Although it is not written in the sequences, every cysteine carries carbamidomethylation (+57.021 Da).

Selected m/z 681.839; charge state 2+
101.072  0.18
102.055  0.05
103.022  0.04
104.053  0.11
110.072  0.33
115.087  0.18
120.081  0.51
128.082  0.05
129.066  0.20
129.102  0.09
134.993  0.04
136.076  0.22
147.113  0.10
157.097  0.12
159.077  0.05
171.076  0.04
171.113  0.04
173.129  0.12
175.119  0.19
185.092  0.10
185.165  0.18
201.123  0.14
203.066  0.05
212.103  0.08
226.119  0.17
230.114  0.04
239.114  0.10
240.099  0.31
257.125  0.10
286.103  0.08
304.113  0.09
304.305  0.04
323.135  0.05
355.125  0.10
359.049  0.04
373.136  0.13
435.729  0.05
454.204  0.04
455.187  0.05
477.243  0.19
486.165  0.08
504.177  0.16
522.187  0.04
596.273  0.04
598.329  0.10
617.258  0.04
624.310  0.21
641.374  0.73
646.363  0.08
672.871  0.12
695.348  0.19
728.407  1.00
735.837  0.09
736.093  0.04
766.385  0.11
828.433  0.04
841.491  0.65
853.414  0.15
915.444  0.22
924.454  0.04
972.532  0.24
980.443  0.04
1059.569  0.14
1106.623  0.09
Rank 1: SDTSMLSPLNAAR
Confidence: 0.99
Could also be: none found
Modifications: none
Formula: C55H95N17O21S
Calculated monoisotopic mass: 1361.6609 Da
Bonds covered: 7 of 12
Observed mass: 1361.663 Da
Assignments:
175.119: y1
641.374: y6
728.407: y7
841.491: y8
972.532: y9
1059.569: y10
203.066: b2
304.113: b3
522.187: b5
286.103: b3-H2O
373.136: b4-H2O
504.177: b5-H2O
617.258: b6-H2O
257.125: int(NAA)
104.053: immonium M

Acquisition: Material from Homo sapiens was analysed. U2OS cells expressing lysine-deficient tagged SUMO; SUMO conjugates purified, digested, SUMO-modified peptides enriched and analysed unfractionated and in fractions by nanoLC-MS/MS on a Q Exactive HF. Digested with trypsin. Ion dissociation was performed by HCD.